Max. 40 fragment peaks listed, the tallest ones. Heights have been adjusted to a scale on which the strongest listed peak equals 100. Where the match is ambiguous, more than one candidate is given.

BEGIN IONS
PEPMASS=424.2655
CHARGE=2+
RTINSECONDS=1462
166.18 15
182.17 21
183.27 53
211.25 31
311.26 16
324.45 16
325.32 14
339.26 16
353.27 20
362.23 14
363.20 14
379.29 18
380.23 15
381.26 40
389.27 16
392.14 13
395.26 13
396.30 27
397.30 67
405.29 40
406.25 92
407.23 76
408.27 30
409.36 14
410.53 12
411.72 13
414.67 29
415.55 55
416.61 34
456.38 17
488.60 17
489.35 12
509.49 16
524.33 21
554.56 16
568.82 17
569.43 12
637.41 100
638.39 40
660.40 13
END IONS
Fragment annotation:
- 182.17: y1
- 183.27: a2
- 211.25: b2
- 324.45: b3
- 405.29: y3-H2O
- 415.55: parent-H2O(2+)
- 524.33: y4
- 637.41: y5
- 638.39: y5 13C
Leading candidate: PIITKLY [85%]; alternatively something else [15%]
Molecular formula: C42H70N8O10; Explained intensity: 34%; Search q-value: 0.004; Measured neutral mass: 846.516 Da; Specificity: one end was not made by the enzyme; Order taken from the database: P1-I2, T4-L6

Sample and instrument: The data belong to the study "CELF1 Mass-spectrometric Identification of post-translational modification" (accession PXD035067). The sample material stems from Homo sapiens. Experimental condition: strain: MCF-10A; material: cells, GFP-CELF1 immunoprecipitate gel band; genotype: overexpression of GFP-tagged wild-type CELF1; extract: chymotrypsin digest. The protease here was chymotrypsin. The instrument in this experiment was Orbitrap Fusion Lumos; ions were fragmented by CID. Fragment m/z values are accurate only to about 0.5.